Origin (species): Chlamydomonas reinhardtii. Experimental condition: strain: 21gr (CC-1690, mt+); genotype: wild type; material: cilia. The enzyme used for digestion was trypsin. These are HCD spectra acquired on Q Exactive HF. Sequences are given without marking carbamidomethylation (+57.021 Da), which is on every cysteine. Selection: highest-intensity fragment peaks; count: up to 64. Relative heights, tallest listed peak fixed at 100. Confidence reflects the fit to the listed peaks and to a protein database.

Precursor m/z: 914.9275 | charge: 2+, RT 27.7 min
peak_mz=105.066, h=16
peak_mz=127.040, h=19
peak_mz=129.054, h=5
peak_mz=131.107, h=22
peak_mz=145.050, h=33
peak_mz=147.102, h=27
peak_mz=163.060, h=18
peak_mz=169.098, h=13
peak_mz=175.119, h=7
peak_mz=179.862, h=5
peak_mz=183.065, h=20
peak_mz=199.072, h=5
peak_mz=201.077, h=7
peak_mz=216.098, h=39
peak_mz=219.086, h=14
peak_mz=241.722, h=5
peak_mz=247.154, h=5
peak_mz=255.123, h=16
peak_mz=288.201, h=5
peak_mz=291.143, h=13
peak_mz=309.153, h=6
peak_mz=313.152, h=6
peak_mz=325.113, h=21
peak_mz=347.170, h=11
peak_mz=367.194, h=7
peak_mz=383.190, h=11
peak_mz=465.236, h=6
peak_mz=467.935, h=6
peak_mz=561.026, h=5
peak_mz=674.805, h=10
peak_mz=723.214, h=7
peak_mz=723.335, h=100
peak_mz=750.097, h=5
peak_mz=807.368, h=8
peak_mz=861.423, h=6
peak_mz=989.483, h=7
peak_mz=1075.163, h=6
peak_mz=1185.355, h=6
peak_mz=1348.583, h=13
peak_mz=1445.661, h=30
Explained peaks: 175.119 y1; 861.423 y7; 989.483 y8; 1348.583 y11; 674.805 y11^2; 1445.661 y12; 723.335 y12^2; 807.368 y14^2; 216.098 b2; 313.152 b3; 199.072 b2-NH3; 169.098 internal PA
Matches: {"SQPAPPMMQSSQQQQR": 0.90}
Mods: none | Precursor error: +2.6 ppm | Backbone bonds with an ion: 7 of 15 | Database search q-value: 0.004 | Organism: Chlamydomonas reinhardtii | Observed mass: 1827.840 Da | Residues whose order the peaks leave open: S1-Q2, P6-M8, S10-Q15